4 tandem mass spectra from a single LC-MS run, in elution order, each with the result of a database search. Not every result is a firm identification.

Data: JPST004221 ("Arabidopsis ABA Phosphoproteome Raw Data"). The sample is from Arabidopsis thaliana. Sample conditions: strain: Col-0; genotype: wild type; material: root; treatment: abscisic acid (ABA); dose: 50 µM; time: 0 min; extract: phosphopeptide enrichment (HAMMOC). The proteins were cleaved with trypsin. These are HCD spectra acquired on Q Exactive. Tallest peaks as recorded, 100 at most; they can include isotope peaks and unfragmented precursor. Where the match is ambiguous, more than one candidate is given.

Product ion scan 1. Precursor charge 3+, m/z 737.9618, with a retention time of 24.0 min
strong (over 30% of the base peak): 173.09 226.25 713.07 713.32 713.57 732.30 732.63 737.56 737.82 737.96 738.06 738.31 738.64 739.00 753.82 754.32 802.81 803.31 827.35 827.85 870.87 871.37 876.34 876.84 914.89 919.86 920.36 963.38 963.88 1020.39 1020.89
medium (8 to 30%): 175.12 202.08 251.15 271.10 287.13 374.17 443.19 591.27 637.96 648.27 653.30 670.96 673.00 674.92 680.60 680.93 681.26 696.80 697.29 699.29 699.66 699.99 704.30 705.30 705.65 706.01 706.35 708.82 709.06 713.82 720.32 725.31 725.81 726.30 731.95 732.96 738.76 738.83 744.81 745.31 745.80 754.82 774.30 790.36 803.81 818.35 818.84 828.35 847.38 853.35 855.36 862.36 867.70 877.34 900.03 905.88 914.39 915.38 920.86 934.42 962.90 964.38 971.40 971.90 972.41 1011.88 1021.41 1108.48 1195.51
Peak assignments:
173.09,b2
175.12,y1
202.08,internal NS
287.13,b3
374.17,b4
443.19,b5-H2O
653.30,y5
680.60,y19(3+)
680.93,y19(3+) 13C
681.26,y19(3+) 13C2
696.80,y13-H3PO4(2+)
697.29,y13-H3PO4(2+) 13C
704.30,b8-H2O
705.30,precursor-H3PO4(3+)
725.31,y14-H3PO4(2+)
725.81,y14-H3PO4(2+) 13C
731.95,precursor-H2O(3+)
737.96,precursor(3+)
753.82,y15-H3PO4(2+)
754.32,y15-H3PO4(2+) 13C
754.82,y15-H3PO4(2+) 13C2
774.30,y14(2+)
790.36,y6
802.81,y15(2+)
803.31,y15(2+) 13C
803.81,y15(2+) 13C2
827.35,y16-H3PO4(2+)
827.85,y16-H3PO4(2+) 13C
828.35,y16-H3PO4(2+) 13C2
847.38,y7
870.87,y17-H3PO4(2+)
871.37,y17-H3PO4(2+) 13C
876.34,y16(2+)
876.84,y16(2+) 13C
877.34,y16(2+) 13C2
914.39,y18-H3PO4(2+)
914.89,y18-H3PO4(2+) 13C
915.38,y18-H3PO4(2+) 13C2
919.86,y17(2+)
920.36,y17(2+) 13C
920.86,y17(2+) 13C2
934.42,y8
963.38,y18(2+)
963.88,y18(2+) 13C
964.38,y18(2+) 13C2
971.40,y19-H3PO4(2+)
971.90,y19-H3PO4(2+) 13C
972.41,y19-H3PO4(2+) 13C2
1011.88,y19-NH3(2+)
1020.39,y19(2+)
1020.89,y19(2+) 13C
1108.48,y10
1195.51,y11
Ranked matches:
1. TANSSFGGS[+79.9663]QSSSSGHNNSYR (98%)
Theoretical neutral mass: 2210.8614 Da

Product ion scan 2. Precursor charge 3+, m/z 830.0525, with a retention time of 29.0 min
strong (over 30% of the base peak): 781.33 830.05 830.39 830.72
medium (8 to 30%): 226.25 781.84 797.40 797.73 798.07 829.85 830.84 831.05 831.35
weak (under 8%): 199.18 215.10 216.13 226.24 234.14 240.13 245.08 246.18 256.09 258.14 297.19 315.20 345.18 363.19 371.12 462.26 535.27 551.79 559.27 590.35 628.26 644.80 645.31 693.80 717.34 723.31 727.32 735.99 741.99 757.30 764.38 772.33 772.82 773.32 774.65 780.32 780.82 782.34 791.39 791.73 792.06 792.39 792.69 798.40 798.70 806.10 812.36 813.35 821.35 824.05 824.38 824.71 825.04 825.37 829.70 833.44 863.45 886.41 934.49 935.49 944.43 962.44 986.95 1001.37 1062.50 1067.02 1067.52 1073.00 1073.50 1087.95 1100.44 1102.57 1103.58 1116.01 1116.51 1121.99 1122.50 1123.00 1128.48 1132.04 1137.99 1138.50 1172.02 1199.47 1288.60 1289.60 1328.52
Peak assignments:
240.13,b2-H2O
246.18,y2
258.14,b2
345.18,b3
535.27,y5
551.79,y11(2+)
644.80,b13-H3PO4(2+)
645.31,b13-H3PO4(2+) 13C
693.80,b13(2+)
717.34,b7
764.38,y7
797.40,precursor-H3PO4(3+)
797.73,precursor-H3PO4(3+) 13C
798.07,precursor-H3PO4(3+) 13C2
798.40,precursor-H3PO4(3+) 13C3
813.35,b16(2+)
824.05,precursor-H2O(3+)
824.38,precursor-NH3(3+)
824.71,precursor-NH3(3+) 13C
825.04,precursor-NH3(3+) 13C2
830.05,precursor(3+)
830.39,precursor(3+) 13C
830.72,precursor(3+) 13C2
831.05,precursor(3+) 13C3
863.45,y8
886.41,y17(2+)
934.49,y9
935.49,y9 13C
944.43,b10-H2O
962.44,b10
1067.02,y22-H3PO4(2+)
1067.52,y22-H3PO4(2+) 13C
1073.00,b22-H3PO4(2+)
1073.50,b22-H3PO4(2+) 13C
1102.57,y11
1103.58,y11 13C
1116.01,y22(2+)
1116.51,y22(2+) 13C
1121.99,b22(2+)
1122.50,b22(2+) 13C
1123.00,b22(2+) 13C2
1172.02,y23-NH3(2+)
1288.60,b13-H3PO4
1289.60,b13-H3PO4 13C
Ranked matches:
1. KESATAESASKES[+79.9663]PAAVQTSSDVK (95%)
Theoretical neutral mass: 2487.1378 Da

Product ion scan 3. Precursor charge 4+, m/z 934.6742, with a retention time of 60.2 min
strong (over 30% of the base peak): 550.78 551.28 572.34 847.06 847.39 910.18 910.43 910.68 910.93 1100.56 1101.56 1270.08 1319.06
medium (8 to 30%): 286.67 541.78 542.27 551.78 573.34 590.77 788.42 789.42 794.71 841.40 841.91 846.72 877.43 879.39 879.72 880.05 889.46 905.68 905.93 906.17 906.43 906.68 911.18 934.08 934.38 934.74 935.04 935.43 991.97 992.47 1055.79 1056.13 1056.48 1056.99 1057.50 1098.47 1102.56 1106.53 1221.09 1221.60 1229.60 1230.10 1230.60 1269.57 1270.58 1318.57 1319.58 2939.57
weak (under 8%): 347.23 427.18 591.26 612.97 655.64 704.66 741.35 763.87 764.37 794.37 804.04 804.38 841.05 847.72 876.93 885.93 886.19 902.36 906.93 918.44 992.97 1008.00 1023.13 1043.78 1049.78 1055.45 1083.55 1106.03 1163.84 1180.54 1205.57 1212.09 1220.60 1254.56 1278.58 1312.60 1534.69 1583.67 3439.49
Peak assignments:
286.67,y5(2+)
347.23,y3
541.78,y10-H2O(2+)
542.27,y10-NH3(2+)
550.78,y10(2+)
551.28,y10(2+) 13C
551.78,y10(2+) 13C2
572.34,y5
573.34,y5 13C
704.66,b19(3+)
741.35,b13(2+)
763.87,y14-H3PO4(2+)
764.37,y14-H3PO4(2+) 13C
788.42,y7
789.42,y7 13C
841.40,b15(2+)
841.91,b15(2+) 13C
876.93,b16(2+)
877.43,b16(2+) 13C
879.39,b23(3+)
879.72,b23(3+) 13C
880.05,b23(3+) 13C2
889.46,y8
910.18,precursor-H3PO4(4+)
910.43,precursor-H3PO4(4+) 13C
910.68,precursor-H3PO4(4+) 13C2
910.93,precursor-H3PO4(4+) 13C3
918.44,b17-H2O(2+)
991.97,b18(2+)
992.47,b18(2+) 13C
992.97,b18(2+) 13C2
1055.45,b28(3+)
1055.79,b28(3+) 13C
1056.13,b28(3+) 13C2
1098.47,b9
1100.56,y10
1101.56,y10 13C
1102.56,y10 13C2
1106.03,b20(2+)
1106.53,b20(2+) 13C
1229.60,y11
1230.60,y11 13C
1269.57,b23-H3PO4(2+)
1270.08,b23-H3PO4(2+) 13C
1270.58,b23-H3PO4(2+) 13C2
1318.57,b23(2+)
1319.06,b23(2+) 13C
Ranked matches:
1. KKES[+79.9663]STEEVKPSASIATEEVS[+79.9663]EEPNTSEPQVTK (40%)
2. KKESS[+79.9663]TEEVKPSASIATEEVS[+79.9663]EEPNTSEPQVTK (40%)
3. KKESST[+79.9663]EEVKPSASIATEEVS[+79.9663]EEPNTSEPQVTK (15%)
Positional isomers that this scan does not fully resolve.

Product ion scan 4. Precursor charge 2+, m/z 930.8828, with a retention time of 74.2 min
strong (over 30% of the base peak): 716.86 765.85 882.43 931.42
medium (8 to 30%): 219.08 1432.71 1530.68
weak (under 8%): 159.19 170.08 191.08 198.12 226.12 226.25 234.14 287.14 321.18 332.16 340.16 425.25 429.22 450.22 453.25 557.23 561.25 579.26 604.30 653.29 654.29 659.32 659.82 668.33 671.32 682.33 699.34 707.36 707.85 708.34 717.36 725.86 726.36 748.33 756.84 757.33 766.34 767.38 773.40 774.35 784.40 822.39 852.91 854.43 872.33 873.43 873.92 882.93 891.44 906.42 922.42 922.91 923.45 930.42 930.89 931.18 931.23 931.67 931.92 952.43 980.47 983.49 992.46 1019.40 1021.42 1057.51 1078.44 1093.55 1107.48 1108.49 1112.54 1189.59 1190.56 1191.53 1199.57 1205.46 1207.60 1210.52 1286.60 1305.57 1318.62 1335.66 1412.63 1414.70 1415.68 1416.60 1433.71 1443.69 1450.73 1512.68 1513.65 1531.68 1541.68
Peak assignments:
557.23,b5
774.35,y7-H3PO4
872.33,y7
992.46,y9-H3PO4
1019.40,y8
1107.48,y10-H3PO4
1108.49,y10-H3PO4 13C
1205.46,y10
Ranked matches:
1. VDNNNVDAFSEAGWS[+79.9663]R (40%)
2. VDNNNVDAFS[+79.9663]EAGWSR (20%)
Positional isomers that this scan does not fully resolve.